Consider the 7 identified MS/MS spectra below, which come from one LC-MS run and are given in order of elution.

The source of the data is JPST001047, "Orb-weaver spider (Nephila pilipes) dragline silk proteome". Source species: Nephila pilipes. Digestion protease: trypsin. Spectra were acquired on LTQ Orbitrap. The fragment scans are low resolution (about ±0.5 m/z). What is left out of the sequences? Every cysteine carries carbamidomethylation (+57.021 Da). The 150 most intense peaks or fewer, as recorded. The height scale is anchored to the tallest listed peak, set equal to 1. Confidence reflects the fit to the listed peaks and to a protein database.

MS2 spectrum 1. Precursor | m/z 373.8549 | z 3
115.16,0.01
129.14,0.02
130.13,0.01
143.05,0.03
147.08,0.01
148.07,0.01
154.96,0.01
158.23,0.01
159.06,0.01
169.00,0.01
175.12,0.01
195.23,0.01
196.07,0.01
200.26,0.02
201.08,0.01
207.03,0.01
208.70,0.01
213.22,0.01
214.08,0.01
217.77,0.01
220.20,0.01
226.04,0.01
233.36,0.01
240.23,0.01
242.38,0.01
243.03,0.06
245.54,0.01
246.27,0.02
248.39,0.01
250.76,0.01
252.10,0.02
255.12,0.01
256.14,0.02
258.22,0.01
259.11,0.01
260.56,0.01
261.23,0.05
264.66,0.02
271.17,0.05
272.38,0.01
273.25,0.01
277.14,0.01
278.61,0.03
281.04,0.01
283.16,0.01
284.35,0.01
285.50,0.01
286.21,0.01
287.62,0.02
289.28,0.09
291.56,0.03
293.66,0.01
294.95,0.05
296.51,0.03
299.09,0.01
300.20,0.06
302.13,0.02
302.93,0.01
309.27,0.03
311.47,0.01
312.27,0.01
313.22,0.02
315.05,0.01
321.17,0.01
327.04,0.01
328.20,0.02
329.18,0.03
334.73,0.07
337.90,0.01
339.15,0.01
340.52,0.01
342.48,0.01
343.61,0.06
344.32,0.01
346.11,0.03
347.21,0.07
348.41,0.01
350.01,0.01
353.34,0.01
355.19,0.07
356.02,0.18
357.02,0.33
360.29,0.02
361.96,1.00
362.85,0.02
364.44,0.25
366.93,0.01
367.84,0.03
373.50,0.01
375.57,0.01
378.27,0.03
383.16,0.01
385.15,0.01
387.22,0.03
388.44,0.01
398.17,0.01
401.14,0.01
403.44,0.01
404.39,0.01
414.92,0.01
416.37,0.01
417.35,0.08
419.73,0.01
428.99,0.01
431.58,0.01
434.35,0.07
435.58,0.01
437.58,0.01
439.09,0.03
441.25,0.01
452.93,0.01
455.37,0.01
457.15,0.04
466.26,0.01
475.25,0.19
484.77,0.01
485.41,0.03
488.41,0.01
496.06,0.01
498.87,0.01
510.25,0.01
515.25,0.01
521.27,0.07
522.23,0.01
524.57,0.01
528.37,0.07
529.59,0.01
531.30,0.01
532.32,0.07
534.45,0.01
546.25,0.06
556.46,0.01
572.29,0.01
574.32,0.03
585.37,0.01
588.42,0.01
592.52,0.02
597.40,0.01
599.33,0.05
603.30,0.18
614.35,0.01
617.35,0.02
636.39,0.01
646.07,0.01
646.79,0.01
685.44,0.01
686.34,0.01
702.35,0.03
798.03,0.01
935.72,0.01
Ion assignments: y(2) 246.27; y(3) 347.21; y(4) 434.35; y(5) 521.27; y(5)^2+ 261.23; y(9)^2+ 475.25; b(4)^2+ 200.26; b(5) 528.37; b(5)^2+ 264.66; b(6) 599.33; b(7)^2+ 343.61; b(8)^2+ 387.22; y(3)-H2O 329.18; y(6)-H2O 574.32; y(5) 13C 522.23
Matches:
1) GNRAEASSTAR 0.99
Mods: none
Backbone bonds with an ion: 7 of 10
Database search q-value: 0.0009
Organism: Nephila pilipes
Stretches of unproven order: G1-N2, R3-A4, A10-R11

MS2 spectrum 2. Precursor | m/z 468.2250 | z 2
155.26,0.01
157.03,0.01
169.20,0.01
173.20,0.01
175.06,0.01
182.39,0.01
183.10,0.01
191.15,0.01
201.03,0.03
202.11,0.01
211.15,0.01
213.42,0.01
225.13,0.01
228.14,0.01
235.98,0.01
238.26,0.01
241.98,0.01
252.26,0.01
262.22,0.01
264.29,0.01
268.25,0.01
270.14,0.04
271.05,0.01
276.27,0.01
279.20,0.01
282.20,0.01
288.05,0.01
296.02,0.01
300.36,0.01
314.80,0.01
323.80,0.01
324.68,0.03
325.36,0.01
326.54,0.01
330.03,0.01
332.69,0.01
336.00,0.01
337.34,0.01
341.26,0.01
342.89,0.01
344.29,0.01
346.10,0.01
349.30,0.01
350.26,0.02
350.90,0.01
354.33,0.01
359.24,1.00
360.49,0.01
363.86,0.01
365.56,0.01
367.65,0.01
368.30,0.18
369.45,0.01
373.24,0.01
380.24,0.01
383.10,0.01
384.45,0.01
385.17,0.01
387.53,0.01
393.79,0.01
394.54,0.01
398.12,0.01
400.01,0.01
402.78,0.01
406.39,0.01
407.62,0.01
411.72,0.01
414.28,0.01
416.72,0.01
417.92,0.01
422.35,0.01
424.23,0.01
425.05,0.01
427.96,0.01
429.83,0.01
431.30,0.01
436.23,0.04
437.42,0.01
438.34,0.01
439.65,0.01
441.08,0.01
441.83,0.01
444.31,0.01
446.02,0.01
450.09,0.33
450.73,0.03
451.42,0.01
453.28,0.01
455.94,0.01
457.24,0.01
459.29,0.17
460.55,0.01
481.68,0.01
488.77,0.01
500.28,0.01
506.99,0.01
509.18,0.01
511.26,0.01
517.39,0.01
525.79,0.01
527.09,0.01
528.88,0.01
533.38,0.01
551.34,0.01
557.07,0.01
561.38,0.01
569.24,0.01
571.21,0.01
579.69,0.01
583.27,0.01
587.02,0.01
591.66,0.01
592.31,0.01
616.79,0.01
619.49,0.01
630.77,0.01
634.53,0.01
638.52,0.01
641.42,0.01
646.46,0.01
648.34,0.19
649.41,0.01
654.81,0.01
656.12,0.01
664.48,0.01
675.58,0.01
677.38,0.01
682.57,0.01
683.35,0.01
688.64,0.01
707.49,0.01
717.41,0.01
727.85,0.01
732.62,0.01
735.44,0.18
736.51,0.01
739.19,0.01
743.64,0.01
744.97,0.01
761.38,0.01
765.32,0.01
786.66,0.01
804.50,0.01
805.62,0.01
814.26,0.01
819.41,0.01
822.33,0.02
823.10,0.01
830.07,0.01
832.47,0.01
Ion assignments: y(4) 436.23; y(6) 648.34; y(6)^2+ 324.68; y(7) 735.44; y(7)^2+ 368.30; y(8) 822.33; b(2) 201.03; y(7)-H2O^2+ 359.24; b(3)-H2O 270.14; precursor-H2O^2+ 459.29; y(4) 13C 437.42; y(6) 13C 649.41; y(7) 13C 736.51
Matches:
1) LSSPDSSSR 0.99
Mods: none
Backbone bonds with an ion: 4 of 8
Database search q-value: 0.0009
Organism: Nephila pilipes
Stretches of unproven order: P4-D5, S6-R9

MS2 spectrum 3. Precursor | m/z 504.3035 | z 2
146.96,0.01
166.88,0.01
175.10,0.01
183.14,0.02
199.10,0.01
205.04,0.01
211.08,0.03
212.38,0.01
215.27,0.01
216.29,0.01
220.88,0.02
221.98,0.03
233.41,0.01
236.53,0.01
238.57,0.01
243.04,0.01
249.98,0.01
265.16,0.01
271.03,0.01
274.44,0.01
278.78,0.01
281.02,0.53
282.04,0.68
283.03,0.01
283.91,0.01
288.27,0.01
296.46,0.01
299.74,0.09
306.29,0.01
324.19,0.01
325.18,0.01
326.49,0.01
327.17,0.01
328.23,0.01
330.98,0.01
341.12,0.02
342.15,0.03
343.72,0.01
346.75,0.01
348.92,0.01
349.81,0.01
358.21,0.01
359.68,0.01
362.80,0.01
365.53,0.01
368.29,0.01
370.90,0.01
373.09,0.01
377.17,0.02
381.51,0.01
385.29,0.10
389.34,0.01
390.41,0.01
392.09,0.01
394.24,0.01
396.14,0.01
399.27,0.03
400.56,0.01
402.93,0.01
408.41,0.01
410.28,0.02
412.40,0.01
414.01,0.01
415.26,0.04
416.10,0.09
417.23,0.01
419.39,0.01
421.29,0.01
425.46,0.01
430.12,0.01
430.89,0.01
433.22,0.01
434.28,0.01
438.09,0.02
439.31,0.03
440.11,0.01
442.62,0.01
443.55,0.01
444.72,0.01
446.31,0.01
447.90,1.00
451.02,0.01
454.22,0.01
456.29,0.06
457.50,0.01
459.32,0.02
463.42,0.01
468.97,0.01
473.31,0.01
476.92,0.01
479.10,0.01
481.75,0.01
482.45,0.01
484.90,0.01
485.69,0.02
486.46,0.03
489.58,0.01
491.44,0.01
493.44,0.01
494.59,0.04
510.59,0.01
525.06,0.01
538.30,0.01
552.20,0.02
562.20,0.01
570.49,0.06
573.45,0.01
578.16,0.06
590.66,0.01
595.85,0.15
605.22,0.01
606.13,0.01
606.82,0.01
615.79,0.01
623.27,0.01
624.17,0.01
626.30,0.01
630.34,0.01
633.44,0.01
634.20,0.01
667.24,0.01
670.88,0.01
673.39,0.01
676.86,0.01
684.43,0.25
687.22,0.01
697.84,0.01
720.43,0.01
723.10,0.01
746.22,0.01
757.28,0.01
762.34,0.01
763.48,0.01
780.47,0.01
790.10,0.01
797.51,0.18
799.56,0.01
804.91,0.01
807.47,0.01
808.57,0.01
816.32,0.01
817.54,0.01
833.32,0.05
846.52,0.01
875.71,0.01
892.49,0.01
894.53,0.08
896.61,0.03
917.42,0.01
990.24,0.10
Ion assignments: y(3) 385.29; y(4) 456.29; y(5) 570.49; y(6) 684.43; y(7) 797.51; y(7)^2+ 399.27; y(8) 894.53; y(8)^2+ 447.90; b(2) 211.08; y(4)-NH3 439.31
Matches:
1) IPINNAPIR 0.99
Mods: none
Backbone bonds with an ion: 6 of 8
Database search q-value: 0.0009
Organism: Nephila pilipes
Stretches of unproven order: P7-R9

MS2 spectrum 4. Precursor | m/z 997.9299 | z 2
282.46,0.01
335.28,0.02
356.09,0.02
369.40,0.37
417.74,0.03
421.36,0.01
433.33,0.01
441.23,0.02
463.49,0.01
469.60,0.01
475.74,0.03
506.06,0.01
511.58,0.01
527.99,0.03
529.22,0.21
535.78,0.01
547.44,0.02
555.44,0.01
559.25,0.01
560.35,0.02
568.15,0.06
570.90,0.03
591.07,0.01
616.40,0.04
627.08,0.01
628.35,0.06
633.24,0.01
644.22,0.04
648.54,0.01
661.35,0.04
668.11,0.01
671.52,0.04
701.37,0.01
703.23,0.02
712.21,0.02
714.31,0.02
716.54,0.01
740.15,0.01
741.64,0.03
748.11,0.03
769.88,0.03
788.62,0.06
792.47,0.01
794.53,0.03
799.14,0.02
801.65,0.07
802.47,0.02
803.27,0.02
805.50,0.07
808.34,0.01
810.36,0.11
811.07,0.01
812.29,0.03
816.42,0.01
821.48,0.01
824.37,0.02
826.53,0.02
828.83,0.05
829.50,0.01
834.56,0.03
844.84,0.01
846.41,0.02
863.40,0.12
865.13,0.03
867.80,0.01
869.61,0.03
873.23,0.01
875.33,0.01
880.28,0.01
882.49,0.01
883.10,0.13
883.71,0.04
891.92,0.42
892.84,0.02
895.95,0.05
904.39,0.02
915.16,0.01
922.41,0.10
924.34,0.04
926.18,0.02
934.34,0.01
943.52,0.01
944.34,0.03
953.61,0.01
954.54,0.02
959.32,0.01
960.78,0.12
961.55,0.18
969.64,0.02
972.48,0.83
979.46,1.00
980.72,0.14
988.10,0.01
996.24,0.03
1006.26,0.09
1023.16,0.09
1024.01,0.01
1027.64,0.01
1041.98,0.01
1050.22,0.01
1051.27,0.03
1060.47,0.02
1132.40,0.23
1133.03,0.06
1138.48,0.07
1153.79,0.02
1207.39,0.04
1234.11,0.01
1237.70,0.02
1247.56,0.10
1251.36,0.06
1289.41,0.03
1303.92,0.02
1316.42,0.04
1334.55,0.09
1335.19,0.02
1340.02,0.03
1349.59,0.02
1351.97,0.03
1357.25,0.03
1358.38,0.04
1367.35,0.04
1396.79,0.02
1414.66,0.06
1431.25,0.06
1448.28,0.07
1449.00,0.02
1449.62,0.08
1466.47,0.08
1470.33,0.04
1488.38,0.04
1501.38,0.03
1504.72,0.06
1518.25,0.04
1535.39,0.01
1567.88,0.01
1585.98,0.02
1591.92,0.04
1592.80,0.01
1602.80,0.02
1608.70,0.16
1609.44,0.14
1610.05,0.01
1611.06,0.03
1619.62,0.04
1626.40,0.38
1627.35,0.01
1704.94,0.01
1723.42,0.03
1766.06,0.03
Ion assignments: y(3) 369.40; y(5) 628.35; y(8) 972.48; y(9) 1132.40; y(10) 1247.56; y(11) 1334.55; y(14) 1619.62; y(14)^2+ 810.36; y(15)^2+ 891.92; b(6) 661.35; b(8) 863.40; b(9) 1023.16; b(11) 1207.39; b(12) 1367.35; b(13) 1466.47; b(14) 1626.40; y(11)-H2O 1316.42; y(15)-H2O^2+ 883.10; b(6)-NH3 644.22; b(8)-NH3 846.41; b(9)-NH3 1006.26; b(12)-H2O 1349.59; b(13)-NH3 1449.62; b(14)-H2O 1608.70; b(14)-NH3 1609.44; y(4) or b(5)-H2O 529.22; b(9) 13C 1024.01; b(14) 13C 1627.35
Matches:
1) LVYNGNSDCPSCVCPPR 0.99
Mods: only the fixed ones
Backbone bonds with an ion: 10 of 16
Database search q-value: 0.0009
Organism: Nephila pilipes
Stretches of unproven order: L1-V2, N4-N6, P10-S11, P15-R17

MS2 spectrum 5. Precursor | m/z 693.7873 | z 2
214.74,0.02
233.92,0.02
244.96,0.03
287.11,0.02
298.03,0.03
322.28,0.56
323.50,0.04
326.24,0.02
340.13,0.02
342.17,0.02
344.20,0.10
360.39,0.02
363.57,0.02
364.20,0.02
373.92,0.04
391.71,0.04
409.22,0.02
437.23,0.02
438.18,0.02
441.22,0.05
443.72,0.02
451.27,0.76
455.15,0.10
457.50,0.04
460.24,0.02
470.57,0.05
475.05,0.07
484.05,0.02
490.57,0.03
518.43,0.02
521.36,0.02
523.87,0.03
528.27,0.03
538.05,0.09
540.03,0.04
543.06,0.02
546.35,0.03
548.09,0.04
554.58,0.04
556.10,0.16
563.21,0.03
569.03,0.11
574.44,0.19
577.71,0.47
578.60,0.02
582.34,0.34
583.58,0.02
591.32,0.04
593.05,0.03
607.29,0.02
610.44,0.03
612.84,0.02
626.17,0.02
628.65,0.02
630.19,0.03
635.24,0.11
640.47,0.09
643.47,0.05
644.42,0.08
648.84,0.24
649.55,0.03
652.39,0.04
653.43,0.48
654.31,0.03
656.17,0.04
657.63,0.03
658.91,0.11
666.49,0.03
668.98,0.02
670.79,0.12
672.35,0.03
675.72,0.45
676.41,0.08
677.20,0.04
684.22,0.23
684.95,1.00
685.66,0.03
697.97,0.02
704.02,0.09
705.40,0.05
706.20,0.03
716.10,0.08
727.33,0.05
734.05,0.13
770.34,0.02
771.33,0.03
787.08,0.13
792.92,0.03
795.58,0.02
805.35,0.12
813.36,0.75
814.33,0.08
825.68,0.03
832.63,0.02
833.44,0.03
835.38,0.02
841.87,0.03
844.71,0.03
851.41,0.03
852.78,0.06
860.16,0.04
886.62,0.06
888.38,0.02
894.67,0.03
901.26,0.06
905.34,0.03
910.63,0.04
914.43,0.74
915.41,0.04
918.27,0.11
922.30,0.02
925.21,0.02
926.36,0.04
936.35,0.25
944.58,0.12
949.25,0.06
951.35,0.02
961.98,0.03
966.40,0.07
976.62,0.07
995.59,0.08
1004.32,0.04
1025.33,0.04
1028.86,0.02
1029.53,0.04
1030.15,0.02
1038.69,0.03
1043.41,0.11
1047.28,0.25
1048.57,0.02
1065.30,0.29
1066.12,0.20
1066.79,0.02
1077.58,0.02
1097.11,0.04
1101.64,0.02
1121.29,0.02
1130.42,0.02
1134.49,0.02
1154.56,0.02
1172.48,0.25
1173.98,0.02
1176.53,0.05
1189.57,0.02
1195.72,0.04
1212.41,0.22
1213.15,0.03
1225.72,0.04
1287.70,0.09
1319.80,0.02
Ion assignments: y(2) 322.28; y(3) 451.27; y(4) 582.34; y(5) 653.43; y(6) 813.36; y(7) 914.43; y(8) 1043.41; y(9) 1172.48; y(10) 1287.70; y(10)^2+ 644.42; b(3) 344.20; b(7) 805.35; b(8) 936.35; b(9) 1065.30; b(10) 1212.41; b(4)-H2O 455.15; y(10)-H2O^2+ or y(5)-H2O 635.24; precursor-H2O^2+ 684.95; y(5) 13C 654.31; y(6) 13C 814.33; y(7) 13C 915.41; b(9) 13C 1066.12
Matches:
1) VDEETCAMEFR 0.99
Mods: only the fixed ones
Backbone bonds with an ion: 10 of 10
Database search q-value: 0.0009
Organism: Nephila pilipes
Stretches of unproven order: none

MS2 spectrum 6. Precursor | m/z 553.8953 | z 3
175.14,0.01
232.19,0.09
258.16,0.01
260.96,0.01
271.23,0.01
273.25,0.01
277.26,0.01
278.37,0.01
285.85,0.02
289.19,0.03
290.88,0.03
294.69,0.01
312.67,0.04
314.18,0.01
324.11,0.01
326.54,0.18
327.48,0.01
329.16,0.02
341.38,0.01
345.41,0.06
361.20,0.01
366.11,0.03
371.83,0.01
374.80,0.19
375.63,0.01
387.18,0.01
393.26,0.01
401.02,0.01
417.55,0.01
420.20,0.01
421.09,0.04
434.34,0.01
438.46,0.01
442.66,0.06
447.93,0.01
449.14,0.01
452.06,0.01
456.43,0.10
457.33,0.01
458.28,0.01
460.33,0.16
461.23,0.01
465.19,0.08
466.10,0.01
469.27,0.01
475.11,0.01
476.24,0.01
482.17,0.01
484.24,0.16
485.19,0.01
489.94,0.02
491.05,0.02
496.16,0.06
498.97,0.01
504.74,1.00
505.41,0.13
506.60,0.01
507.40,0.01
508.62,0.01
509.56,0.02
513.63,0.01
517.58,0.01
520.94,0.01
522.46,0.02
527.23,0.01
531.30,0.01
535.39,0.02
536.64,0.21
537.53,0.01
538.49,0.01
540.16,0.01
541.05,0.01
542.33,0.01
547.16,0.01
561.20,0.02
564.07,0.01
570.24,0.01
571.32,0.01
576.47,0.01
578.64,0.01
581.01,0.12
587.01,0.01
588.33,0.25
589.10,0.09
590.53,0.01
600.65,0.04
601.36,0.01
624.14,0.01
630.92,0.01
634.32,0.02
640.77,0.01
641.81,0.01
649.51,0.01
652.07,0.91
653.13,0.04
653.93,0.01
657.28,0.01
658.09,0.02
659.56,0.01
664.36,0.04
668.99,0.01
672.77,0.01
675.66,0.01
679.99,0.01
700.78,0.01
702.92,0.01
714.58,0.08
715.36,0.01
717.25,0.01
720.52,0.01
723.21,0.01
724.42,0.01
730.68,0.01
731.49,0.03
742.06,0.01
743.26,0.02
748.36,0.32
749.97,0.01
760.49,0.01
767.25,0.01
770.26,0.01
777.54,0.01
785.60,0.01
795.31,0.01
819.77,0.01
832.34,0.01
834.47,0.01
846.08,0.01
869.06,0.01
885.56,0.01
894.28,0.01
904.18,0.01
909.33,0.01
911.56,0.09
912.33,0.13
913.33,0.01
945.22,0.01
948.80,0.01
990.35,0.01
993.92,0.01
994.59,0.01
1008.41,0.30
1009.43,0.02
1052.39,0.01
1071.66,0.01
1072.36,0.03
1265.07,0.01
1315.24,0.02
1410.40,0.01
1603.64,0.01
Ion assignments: y(2) 232.19; y(3) 345.41; y(4) 460.33; y(5) 588.33; y(6) 748.36; y(6)^2+ 374.80; y(7) 911.56; y(7)^2+ 456.43; y(8) 1008.41; y(8)^2+ 504.74; b(3) 484.24; b(4) 581.01; b(5) 652.07; b(5)^2+ 326.54; b(7) 912.33; b(8) 1072.36; b(8)^2+ 536.64; b(9)^2+ 600.65; b(10)^2+ 658.09; b(11)^2+ 714.58; b(12)^2+ 743.26; y(4) 13C 461.23; b(3) 13C 485.19; b(5) 13C 653.13; b(7) 13C 913.33; y(8) 13C 1009.43
Matches:
1) CYCPAPYCQDIGR 0.99
Mods: only the fixed ones
Backbone bonds with an ion: 10 of 12
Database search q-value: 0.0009
Organism: Nephila pilipes
Stretches of unproven order: C1-C3

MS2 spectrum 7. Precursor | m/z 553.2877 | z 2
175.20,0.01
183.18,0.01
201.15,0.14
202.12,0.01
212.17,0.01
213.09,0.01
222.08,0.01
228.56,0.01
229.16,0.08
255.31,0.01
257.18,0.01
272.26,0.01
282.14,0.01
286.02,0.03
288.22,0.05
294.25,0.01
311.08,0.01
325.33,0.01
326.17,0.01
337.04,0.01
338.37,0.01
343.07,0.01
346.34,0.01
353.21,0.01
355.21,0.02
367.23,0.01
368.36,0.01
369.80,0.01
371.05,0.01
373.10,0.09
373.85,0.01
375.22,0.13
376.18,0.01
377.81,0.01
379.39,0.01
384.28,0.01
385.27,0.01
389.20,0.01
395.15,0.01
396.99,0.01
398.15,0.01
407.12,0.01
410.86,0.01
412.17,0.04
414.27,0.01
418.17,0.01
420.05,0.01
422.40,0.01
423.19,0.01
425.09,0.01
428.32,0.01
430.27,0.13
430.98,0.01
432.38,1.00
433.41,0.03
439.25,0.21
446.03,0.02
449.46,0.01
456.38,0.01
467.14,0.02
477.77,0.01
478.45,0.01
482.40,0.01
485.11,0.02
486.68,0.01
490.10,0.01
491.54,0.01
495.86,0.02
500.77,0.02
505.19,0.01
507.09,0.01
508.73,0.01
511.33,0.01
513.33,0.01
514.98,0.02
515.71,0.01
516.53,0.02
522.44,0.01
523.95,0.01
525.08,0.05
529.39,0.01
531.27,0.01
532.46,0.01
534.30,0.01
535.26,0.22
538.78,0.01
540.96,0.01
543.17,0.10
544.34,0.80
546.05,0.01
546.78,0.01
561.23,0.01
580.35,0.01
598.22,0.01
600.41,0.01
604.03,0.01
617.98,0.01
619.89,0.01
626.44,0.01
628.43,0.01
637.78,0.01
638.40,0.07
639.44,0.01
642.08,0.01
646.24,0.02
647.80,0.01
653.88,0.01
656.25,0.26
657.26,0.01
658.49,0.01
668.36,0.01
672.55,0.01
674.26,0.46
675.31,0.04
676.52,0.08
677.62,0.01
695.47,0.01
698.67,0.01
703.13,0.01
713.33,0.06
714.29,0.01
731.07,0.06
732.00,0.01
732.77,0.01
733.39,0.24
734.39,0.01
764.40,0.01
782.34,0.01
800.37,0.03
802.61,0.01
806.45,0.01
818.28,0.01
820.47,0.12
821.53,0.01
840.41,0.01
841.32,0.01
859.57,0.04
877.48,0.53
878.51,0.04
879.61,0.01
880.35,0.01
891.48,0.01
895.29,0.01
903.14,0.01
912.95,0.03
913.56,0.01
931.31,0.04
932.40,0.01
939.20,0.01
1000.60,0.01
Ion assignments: y(2) 288.22; y(3) 375.22; y(4) 432.38; y(6) 676.52; y(7) 733.39; y(8) 820.47; y(9) 877.48; y(9)^2+ 439.25; b(2) 229.16; b(3) 286.02; b(4) 373.10; b(5) 430.27; b(7) 674.26; b(10) 931.31; y(9)-H2O 859.57; b(4)-H2O 355.21; b(5)-H2O 412.17; b(6)-H2O 543.17; b(7)-H2O 656.25; b(8)-H2O 713.33; b(9)-H2O 800.37; a(2) 201.15; precursor-H2O^2+ 544.34; y(3) 13C 376.18; y(4) 13C 433.41; b(7)-H2O 13C 657.26; b(7) 13C 675.31; y(6) 13C 677.62; b(8)-H2O 13C 714.29; y(7) 13C 734.39; y(8) 13C 821.53; y(9) 13C 878.51; b(10) 13C 932.40
Matches:
1) DLGSGMLGSLR 0.99
Mods: none
Backbone bonds with an ion: 8 of 10
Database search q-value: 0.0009
Organism: Nephila pilipes
Stretches of unproven order: D1-L2, M6-L7